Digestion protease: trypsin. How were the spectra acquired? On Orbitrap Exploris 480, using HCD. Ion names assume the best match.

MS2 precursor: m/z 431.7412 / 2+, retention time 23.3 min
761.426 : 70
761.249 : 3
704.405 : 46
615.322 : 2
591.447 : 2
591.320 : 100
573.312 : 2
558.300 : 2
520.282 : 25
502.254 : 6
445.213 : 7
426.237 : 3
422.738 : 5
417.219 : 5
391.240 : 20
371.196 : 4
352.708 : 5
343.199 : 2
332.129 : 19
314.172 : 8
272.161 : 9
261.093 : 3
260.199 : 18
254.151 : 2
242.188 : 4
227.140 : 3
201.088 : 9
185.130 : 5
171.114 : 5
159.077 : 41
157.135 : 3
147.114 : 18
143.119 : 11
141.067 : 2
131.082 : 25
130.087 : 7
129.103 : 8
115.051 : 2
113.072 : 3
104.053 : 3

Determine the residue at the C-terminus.
Lysine, K.

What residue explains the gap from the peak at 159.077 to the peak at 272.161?
Gap: 113.084 | Match: leucine or isoleucine (L/I) | Residue mass: 113.084

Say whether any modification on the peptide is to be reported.
Modifications to report: none.

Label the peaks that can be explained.
| m/z | ion |
|---|---|
| 147.114 | y1 |
| 260.199 | y2 |
| 391.240 | y3 |
| 520.282 | y4 |
| 591.320 | y5 |
| 704.405 | y6 |
| 352.708 | y6^2+ |
| 761.426 | y7 |
| 159.077 | b2 |
| 272.161 | b3 |
| 343.199 | b4 |
| 129.103 | y1-H2O |
| 130.087 | y1-NH3 |
| 242.188 | y2-H2O |
| 573.312 | y5-H2O |
| 141.067 | b2-H2O |
| 254.151 | b3-H2O |
| 131.082 | a2 |
| 422.738 | parent-H2O^2+ |
| 143.119 | int GL-CO |
| 157.135 | int LA-CO |
| 171.114 | int GL |
| 185.130 | int LA |
| 201.088 | int AE |
| 261.093 | int EM |
| 314.172 | int LAE |
| 332.129 | int AEM |
| 371.196 | int GLAE |
| 445.213 | int LAEM |
| 104.053 | imm(M) |

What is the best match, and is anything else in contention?
TGLAEMLK, secure

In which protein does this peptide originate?
Pyridoxal 5'-phosphate synthase subunit PdxS (pdxS, A0A8S0XAI0), residues 11 to 18.

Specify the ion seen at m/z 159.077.
For m/z 159.077, the assignment is b2: the first 2 residues (TG), charge 1+.

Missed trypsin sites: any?
None.

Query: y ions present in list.
y1, y2, y3, y4, y5, y6 and y7.